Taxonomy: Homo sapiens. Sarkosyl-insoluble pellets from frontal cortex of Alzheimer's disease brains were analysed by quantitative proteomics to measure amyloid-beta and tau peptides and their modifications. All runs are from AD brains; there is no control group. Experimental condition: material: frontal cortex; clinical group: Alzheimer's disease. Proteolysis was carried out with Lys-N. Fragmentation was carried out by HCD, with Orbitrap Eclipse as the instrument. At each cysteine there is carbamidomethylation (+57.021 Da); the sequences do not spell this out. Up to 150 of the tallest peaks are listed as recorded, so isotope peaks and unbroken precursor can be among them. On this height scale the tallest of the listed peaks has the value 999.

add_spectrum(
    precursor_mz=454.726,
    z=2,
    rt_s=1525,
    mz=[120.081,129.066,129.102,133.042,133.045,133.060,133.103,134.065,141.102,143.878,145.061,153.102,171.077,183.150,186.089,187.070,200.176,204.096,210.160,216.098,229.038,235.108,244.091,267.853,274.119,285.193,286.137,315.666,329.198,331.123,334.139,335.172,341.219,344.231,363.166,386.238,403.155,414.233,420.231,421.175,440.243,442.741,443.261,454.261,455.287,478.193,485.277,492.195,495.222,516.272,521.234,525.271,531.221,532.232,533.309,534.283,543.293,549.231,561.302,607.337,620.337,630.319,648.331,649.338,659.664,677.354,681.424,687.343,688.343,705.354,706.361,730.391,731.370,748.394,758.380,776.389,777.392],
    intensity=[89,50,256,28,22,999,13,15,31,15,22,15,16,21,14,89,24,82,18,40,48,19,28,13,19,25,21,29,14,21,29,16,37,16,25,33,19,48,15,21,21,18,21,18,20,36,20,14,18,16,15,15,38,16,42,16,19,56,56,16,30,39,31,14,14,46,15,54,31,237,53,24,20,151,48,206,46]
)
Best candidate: KVGEFSGAN
Certainty: 99%
Mods: none
Formula: C39H61N11O14
Source protein: Thioredoxin (TXN, P10599)
Order not fixed by the main ion series: K1-G3
Assigned peaks:
mz,ion
133.06,y1 +N
204.10,y2 +A
495.22,y5 +FSG
285.19,b3 +KVG
414.23,b4 +E
561.30,b5 +F
648.33,b6 +S
705.35,b7 +G
776.39,b8 +A
187.07,y2-17
244.09,y3-17
331.12,y4-17
478.19,y5-17
210.16,b2-18
543.29,b5-18
630.32,b6-18
315.67,b6-18^2
687.34,b7-18
758.38,b8-18
200.18,a2
386.24,a4
533.31,a5
620.34,a6
748.39,a8
129.07,int(GA)
145.06,int(SG)
216.10,int(SGA)
235.11,int(FS)
286.14,int(VGE)
334.14,int(GEF)
363.17,int(FSGA)
120.08,imm F
134.07,y1 13C
649.34,b6 13C
688.34,b7-18 13C
706.36,b7 13C
777.39,b8 13C